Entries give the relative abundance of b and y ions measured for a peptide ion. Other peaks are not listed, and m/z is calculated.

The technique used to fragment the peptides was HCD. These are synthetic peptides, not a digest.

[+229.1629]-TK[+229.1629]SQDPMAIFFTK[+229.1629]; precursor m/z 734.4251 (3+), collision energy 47
331.2179=7 "b1"
344.7415=3 "b2 2+"
376.2757=25 "y1"
388.2575=6 "b3 2+"
452.2868=13 "b4 2+"
477.3234=26 "y2"
509.8003=100 "b5 2+"
558.3267=16 "b6 2+"
623.8469=16 "b7 2+"
624.3918=17 "y3"
659.3655=6 "b8 2+"
771.4603=10 "y4"
775.5078=2 "b3"
789.4417=3 "b10 2+"
884.5443=3 "y5"
903.5664=2 "b4"
955.5814=2 "y6"
1018.5933=8 "b5"
1183.6747=1 "y8"
1246.6865=1 "b7"

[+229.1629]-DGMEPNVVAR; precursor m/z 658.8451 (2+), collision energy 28
175.1190=47 "y1"
246.1561=6 "y2"
328.1979=8 "y6 2+"
345.1971=43 "b1"
402.2186=7 "b2"
533.2591=16 "b3"
655.3886=100 "y6"
662.3017=97 "b4"
784.4312=10 "y7"
873.3974=32 "b6"
915.4717=8 "y8"
972.4931=75 "y9"
1071.5342=21 "b8"
1142.5713=30 "b9"

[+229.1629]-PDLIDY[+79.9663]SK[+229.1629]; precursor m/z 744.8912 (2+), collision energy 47
327.2230=1 "b1"
376.2757=21 "y1"
442.2499=100 "b2"
463.3078=12 "y2"
555.3340=25 "b3"
668.4180=7 "b4"
706.3374=7 "y3"
783.4450=18 "b5"
821.3644=4 "y4"
934.4484=2 "y5"
1047.5325=2 "y6"

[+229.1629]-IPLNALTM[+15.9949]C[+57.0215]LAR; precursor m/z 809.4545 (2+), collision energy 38
175.1190=13 "y1"
246.1561=2 "y2"
343.2543=100 "b1"
359.2401=3 "y3"
440.3070=3 "b2"
519.2708=4 "y4"
553.3911=3 "b3"
638.3311=1 "y11 2+"
666.3062=1 "y5"
667.4340=4 "b4"
738.4711=6 "b5"
767.3539=1 "y6"
851.5552=4 "b6"
952.6029=2 "b7"
1065.5179=1 "y9"
1275.6548=7 "y11"

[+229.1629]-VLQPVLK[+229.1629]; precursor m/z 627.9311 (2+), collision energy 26
329.2386=41 "b1"
343.2441=4 "y4 2+"
376.2757=18 "y1"
442.3227=36 "b2"
489.3598=12 "y2"
570.3813=83 "b3"
588.4282=4 "y3"
685.4810=100 "y4"
766.5024=8 "b5"
813.5396=23 "y5"
879.5865=12 "b6"
926.6236=36 "y6"

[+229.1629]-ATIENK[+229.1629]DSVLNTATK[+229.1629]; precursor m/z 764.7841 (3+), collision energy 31
301.2073=2 "b1"
376.2757=2 "y1"
402.2550=1 "b2"
477.3234=2 "y2"
548.3605=2 "y3"
558.3448=1 "b6 2+"
615.8583=9 "b7 2+"
644.3817=1 "b4"
649.4082=2 "y4"
659.3744=3 "b8 2+"
708.9086=5 "b9 2+"
763.4511=4 "y5"
765.4506=100 "b10 2+"
822.4720=3 "b11 2+"
824.9854=2 "y11 2+"
872.9959=2 "b12 2+"
876.5352=3 "y6"
889.5067=1 "y12 2+"
908.5145=2 "b13 2+"
959.0383=1 "b14 2+"
996.5725=2 "y14 2+"
1062.6356=4 "y8"

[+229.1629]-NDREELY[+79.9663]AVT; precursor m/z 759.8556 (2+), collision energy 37
120.0655=2 "y1"
219.1339=5 "y2"
344.2131=4 "b1"
437.2168=42 "b5 2+"
459.2401=12 "b2"
493.7589=32 "b6 2+"
615.2737=100 "b7 2+"
650.7922=65 "b8 2+"
700.3265=20 "b9 2+"
873.4264=5 "b5"
986.5104=3 "b6"
1060.4711=4 "y8"
1229.5400=3 "b7"
1300.5773=5 "b8"

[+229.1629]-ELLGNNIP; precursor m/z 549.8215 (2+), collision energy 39
116.0706=48 "y1"
359.2128=17 "b1"
472.2969=52 "b2"
585.3809=50 "b3"
642.4024=31 "b4"
756.4453=64 "b5"
870.4882=100 "b6"
983.5723=4 "b7"

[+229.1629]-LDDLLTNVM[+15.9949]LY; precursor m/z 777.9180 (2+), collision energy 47
182.0812=2 "y1"
295.1652=1 "y2"
343.2543=5 "b1"
458.2812=13 "b2"
573.3082=100 "b3"
686.3922=67 "b4"
799.4763=28 "b5"
900.5240=9 "b6"
1014.5669=11 "b7"

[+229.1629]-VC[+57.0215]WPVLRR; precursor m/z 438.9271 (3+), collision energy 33
175.1190=57 "y1"
320.7163=36 "y5 2+"
329.2386=21 "b1"
444.3041=21 "y3"
489.2693=100 "b2"
493.7713=21 "y7 2+"
543.3726=14 "y4"
570.8311=21 "b7 2+"
640.4253=29 "y5"
675.3486=43 "b3"